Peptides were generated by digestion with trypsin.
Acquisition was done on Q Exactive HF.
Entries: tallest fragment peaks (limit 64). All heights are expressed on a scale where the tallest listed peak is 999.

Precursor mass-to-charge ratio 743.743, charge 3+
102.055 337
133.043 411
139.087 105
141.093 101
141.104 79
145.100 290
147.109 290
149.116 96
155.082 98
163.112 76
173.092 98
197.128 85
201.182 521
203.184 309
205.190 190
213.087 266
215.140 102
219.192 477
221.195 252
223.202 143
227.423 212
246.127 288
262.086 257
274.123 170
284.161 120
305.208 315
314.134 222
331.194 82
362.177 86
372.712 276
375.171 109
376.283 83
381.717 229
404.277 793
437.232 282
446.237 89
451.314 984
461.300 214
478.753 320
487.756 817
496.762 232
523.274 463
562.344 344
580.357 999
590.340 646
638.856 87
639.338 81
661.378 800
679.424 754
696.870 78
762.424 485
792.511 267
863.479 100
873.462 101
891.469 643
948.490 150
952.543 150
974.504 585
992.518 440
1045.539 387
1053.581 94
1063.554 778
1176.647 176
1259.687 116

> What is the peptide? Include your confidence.
(+304.21)-VGEATETALTC(+57.02)LVEK(+304.21), probability 0.99

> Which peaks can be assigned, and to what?
Imm-E: 102.055
Imm-C(cam): 133.043
int(AT-H2O): 155.082
int(AT): 173.092
int(LT-H2O): 197.128
int(LT): 215.140
int(TC(+57.02)): 262.086
intact tag: 305.208
a1: 376.283
b1: 404.277
y1: 451.314
b2: 461.300
a3: 562.344
y2: 580.357
b3: 590.340
b4: 661.378
y3: 679.424
b5: 762.424
y4: 792.511
b6-H2O: 873.462
b6: 891.469
y5: 952.543
b7-H2O: 974.504
b7: 992.518
b8-H2O: 1045.539
y6: 1053.581
b8: 1063.554
b9: 1176.647
b10-H2O: 1259.687

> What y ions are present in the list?
y1, y2, y3, y4, y5 and y6.